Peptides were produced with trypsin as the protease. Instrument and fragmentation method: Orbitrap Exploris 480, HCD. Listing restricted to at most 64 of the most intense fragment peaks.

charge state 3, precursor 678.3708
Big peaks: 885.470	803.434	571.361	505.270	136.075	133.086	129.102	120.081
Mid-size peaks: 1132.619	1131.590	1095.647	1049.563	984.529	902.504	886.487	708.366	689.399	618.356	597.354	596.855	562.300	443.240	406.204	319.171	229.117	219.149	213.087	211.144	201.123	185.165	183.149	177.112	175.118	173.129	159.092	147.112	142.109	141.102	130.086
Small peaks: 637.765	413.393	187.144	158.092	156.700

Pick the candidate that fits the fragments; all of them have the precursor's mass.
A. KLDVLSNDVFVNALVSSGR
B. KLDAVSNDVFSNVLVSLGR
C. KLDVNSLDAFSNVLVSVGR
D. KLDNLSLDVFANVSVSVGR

KLDVLSNDVFVNALVSSGR, choice A. b and y ions that find a matching peak: 14 for A, 2 for B, 3 for C and 1 for D.

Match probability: 99%
Labelled peaks:
* 120.081 = imm(F)
* 158.092 = y1-NH3
* 173.129 = int LS-CO
* 175.118 = y1
* 201.123 = int LS
* 229.117 = int LD
* 319.171 = y3
* 406.204 = y4
* 443.240 = b8^2+
* 505.270 = y5
* 618.356 = y6
* 689.399 = y7
* 708.366 = b13^2+
* 803.434 = y8
* 885.470 = b8
* 902.504 = y9
* 984.529 = b9
* 1049.563 = y10
* 1131.590 = b10